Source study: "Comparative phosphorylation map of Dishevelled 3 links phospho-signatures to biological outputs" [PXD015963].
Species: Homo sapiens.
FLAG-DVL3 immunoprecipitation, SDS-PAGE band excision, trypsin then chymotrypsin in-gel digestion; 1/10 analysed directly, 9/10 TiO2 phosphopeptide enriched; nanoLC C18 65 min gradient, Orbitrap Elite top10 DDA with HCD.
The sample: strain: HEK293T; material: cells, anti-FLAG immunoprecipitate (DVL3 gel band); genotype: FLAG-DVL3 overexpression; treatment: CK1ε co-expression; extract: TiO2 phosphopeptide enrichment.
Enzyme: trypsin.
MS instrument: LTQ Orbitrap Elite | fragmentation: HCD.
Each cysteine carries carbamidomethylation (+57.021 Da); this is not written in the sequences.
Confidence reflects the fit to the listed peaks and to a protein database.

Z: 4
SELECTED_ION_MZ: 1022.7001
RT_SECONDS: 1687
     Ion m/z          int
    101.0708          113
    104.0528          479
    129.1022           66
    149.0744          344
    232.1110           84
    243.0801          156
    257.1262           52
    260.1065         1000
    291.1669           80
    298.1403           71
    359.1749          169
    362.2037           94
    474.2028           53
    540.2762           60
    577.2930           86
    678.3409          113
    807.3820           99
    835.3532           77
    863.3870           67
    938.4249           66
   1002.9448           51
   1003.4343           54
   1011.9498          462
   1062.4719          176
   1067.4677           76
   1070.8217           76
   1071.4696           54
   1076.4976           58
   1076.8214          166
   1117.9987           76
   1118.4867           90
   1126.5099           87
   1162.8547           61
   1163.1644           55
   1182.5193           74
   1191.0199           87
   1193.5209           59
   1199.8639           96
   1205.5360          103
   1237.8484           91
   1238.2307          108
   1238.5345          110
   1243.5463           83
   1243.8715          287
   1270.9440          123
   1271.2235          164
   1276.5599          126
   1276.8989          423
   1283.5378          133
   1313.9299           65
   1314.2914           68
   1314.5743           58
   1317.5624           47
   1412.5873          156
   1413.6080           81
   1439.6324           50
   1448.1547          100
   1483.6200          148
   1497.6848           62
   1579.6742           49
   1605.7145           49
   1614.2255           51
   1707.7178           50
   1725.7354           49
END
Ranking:
  MQVDQEEPHVEEQQQQTPAENKAESEEMETSQAGSK as its M+1 isotope - high, 90%
Modified residues: none
Formula: C164H260N48O70S2
Calculated mass: 4085.7702 Da
Bond coverage: 22 of 35
Protein match: Heat shock 70 kDa protein 4 (HSPA4, P34932)
Position in protein: 522-557
Protein's organism: Homo sapiens
Annotated peaks: 291.1669 [y3], 362.2037 [y4], 577.2930 [y6], 678.3409 [y7], 807.3820 [y8], 938.4249 [y9], 1067.4677 [y10], 1283.5378 [y12], 1412.5873 [y13], 1483.6200 [y14], 863.3870 [y16 2+], 1011.9498 [y19 2+], 1062.4719 [y20 2+], 1126.5099 [y21 2+], 1614.2255 [y29 2+], 1076.4976 [y29 3+], 1243.5463 [y33 3+], 1276.5599 [y34 3+], 260.1065 [b2], 359.1749 [b3], 474.2028 [b4], 1193.5209 [b10], 1579.6742 [b13], 1707.7178 [b14], 1238.5345 [b21 2+], 129.1022 [y1-H2O], 1002.9448 [y19-H2O 2+], 1003.4343 [y19-NH3 2+], 1117.9987 [y21-NH3 2+], 1605.7145 [y29-NH3 2+], 243.0801 [b2-NH3], 232.1110 [a2], 257.1262 [QQ internal], 298.1403 [PAE internal], 540.2762 [PAENK internal], 101.0708 [immonium Q], 104.0528 [immonium M], 1243.8715 [y33 3+ isotope], 1276.8989 [y34 3+ isotope]